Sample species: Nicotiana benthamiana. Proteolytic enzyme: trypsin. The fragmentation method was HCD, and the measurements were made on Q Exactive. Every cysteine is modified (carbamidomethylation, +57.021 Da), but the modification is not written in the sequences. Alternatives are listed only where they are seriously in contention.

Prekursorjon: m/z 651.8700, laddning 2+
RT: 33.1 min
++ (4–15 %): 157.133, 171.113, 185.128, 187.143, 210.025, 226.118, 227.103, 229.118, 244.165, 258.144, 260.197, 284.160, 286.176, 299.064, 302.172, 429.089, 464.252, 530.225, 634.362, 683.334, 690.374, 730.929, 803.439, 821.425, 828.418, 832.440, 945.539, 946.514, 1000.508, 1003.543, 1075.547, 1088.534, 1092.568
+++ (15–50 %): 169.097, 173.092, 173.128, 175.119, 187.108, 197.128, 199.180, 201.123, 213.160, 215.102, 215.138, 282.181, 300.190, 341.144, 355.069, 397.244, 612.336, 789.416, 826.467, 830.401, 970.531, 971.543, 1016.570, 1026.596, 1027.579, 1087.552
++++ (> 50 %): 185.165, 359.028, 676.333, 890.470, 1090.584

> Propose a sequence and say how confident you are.
VLSITLPDM[Oxidation]GLK
Estimated confidence: firm, 99%
Other contenders: none

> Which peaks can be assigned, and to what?
185.165: a2 | 676.333: y6 | 890.470: y8 | 1090.584: y10 | 213.160: b2 | 612.336: y6-CH4SO | 789.416: y7 | 300.190: b3 | 282.181: b3-H2O | 826.467: y8-CH4SO | 464.252: y4 | 1003.543: y9 | 302.172: int. SIT | 260.197: y2 | 284.160: int. SIT-H2O | 530.225: int. PDM[Oxidation]GL

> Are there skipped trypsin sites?
No site was missed.

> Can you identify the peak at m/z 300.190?
m/z 300.190 = b3; the first 3 residues (VLS), charge 1+.

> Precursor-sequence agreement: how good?
By calculation the m/z is 651.8705, which means an error of -0.8 ppm.

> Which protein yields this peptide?
Probably inactive leucine-rich repeat receptor-like protein kinase At5g48380 (LOC104218927, A0A1U7W0P5, Nicotiana sylvestris), residues 86 to 97 (not unique: other genes encoding it, 2).